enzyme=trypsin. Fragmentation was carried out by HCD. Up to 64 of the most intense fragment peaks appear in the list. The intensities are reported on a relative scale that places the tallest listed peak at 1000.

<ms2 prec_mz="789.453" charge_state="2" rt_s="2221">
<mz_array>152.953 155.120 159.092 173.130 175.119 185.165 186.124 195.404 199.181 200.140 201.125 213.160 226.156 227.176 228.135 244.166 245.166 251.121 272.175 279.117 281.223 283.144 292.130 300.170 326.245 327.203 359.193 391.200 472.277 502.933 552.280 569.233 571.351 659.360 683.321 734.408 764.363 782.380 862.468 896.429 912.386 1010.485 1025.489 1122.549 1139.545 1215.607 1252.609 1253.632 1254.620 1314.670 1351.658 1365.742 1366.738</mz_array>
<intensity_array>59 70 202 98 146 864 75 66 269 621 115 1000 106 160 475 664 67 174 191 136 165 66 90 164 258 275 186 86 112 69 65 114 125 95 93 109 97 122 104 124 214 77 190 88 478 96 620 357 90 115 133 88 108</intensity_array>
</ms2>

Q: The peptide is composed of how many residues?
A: 13 residues.

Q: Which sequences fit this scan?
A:
* VIILNYQYVIDPK [0.99]

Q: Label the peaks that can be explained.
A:
244.166	y2
359.193	y3
472.277	y4
571.351	y5
734.408	y6
862.468	y7
1365.742	y11
213.160	b2
326.245	b3
226.156	y2-H2O
1122.549	y9-NH3
185.165	a2
391.200	internal-LNY
569.233	internal-NYQY
1366.738	y11 isotope

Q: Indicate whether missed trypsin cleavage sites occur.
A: Zero.